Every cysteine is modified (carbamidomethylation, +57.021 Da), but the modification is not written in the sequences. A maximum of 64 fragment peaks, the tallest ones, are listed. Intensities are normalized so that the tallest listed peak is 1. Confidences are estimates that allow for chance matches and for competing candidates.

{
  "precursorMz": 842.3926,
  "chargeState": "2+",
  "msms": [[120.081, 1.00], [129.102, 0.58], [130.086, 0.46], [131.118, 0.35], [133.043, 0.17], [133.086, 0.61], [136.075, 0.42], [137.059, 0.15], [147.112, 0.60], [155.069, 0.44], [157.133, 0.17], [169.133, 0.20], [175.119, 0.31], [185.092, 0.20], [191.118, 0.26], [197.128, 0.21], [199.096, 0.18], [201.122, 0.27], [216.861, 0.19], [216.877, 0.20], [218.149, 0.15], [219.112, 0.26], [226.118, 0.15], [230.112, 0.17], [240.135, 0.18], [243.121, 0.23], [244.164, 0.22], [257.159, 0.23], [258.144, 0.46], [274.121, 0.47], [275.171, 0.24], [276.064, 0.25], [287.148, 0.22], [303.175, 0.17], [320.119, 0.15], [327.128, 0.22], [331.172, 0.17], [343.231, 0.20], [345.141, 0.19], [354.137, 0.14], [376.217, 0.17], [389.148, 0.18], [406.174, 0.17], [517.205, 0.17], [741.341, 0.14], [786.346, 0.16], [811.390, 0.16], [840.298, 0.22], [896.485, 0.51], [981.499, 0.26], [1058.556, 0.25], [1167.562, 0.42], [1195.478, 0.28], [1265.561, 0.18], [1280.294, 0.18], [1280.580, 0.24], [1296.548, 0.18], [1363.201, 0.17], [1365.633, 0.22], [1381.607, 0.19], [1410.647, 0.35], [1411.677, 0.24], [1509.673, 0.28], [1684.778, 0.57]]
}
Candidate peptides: {"ICDQWDNLGALTQK and a sodium ion in place of a proton (+21.982 Da), position not fixed by the fragments": "probable, 90%"}
Source protein: Alpha-actinin-1 (Actn1, Q9Z1P2)
Protein positions: 479-492
Species: Rattus norvegicus
Neutral mass: 1682.771 Da
Fragment ions:
- 129.102: y1-H2O
- 130.086: y1-NH3
- 133.043: imm C(cam)
- 147.112: y1
- 257.159: y2-H2O
- 258.144: y2-NH3
- 274.121: b2
- 275.171: y2
- 376.217: y3
- 389.148: b3
- 517.205: b4
- 840.298: b6
- 981.499: y9
- 1167.562: y10
- 1195.478: b10
- 1410.647: y12

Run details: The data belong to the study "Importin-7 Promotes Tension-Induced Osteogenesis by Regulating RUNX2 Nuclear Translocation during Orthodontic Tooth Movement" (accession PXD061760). Source species: Rattus norvegicus. Digestion of the proteins employed trypsin. Acquisition was done on Q Exactive. Charge deconvolution was applied to those fragments whose charge was readable.